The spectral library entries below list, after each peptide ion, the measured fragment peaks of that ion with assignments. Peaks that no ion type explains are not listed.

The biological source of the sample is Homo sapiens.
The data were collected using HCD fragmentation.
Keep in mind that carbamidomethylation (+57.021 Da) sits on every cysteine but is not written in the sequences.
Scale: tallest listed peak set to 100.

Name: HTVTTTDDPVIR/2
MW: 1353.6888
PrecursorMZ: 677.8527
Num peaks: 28
110.071 80 immonium H
173.128 6 int TV-CO
175.119 14 y1
197.128 1 int PV
201.123 3 int TV
211.119 8 a2
221.103 6 b2-H2O
239.113 56 b2
271.175 1 y2-NH3
320.171 4 b3-H2O
338.182 7 b3
421.217 4 b4-H2O
439.228 4 b4
467.299 3 y4-NH3
484.324 100 y4
599.350 14 y5
668.846 64 precursor-H2O++
714.378 2 y6
738.343 3 b7-H2O
756.353 4 b7
815.422 5 y7
853.368 14 b8-H2O
871.379 13 b8
916.476 11 y8
1017.521 28 y9
1098.585 1 y10-H2O
1116.590 46 y10
1217.631 26 y11
Chance of being right: 99%

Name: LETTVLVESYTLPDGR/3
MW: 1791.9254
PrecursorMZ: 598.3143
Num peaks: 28
102.055 18 immonium E
136.075 95 immonium Y
173.128 78 int TV-CO
175.118 17 y1
185.092 15 int PD-CO
185.164 10 int VL-CO
201.122 38 int TV
213.086 6 int PD
213.158 17 int VL
215.138 33 a2
222.613 19 y4++
229.117 20 int VE
232.139 100 y2
243.133 26 b2
314.206 9 int TVL
326.168 5 b3-H2O
342.201 5 int LVE
347.165 6 y3
444.219 84 y4
526.290 18 b5-H2O
544.295 14 b5
557.303 27 y5
639.366 14 b6-H2O
658.351 61 y6
821.405 12 y7
908.443 25 y8
1037.477 9 y9
1038.473 10 y9 isotope
Chance of being right: 99%

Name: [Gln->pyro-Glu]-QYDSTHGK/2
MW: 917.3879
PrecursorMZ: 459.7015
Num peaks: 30
74.061 3 immonium T
84.045 11 a1
84.081 15 immonium K-NH3
88.040 12 immonium D
101.107 2 immonium K
110.071 35 immonium H
129.102 10 y1-H2O
130.086 3 y1-NH3
136.075 31 immonium Y
147.112 4 y1
175.071 2 int DS-CO
186.123 4 y2-H2O
195.088 4 int HG
203.066 2 int DS
204.134 34 y2
239.115 4 int TH
247.107 100 a2
265.140 17 y5++
275.103 30 b2
313.647 3 y6-H2O++
322.654 15 y6++
341.193 24 y3
390.128 11 b3
404.185 3 y7++
442.240 14 y4
450.697 6 precursor-H2O++
529.273 35 y5
626.288 7 y6-H2O
627.270 3 y6-NH3
644.300 37 y6
Chance of being right: 99%

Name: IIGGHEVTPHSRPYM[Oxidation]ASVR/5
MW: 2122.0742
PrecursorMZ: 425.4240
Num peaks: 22
199.181 100 a2
227.175 18 b2
252.109 27 int GGH
380.191 12 y17^5
381.151 23 int GGHE
407.204 14 y10+++
432.252 15 y4
439.556 24 y11+++
509.774 28 y9-CH4SO++
541.774 46 y9++
578.303 23 y10-CH4SO++
594.962 15 y15+++
610.303 27 y10++
626.830 32 y11-CH4SO++
632.976 41 y17+++
658.829 40 y11++
677.354 13 y12-CH4SO++
709.355 25 y12++
726.884 14 y13-CH4SO++
758.884 18 y13++
791.409 18 y14-CH4SO++
823.409 18 y14++
Chance of being right: 99%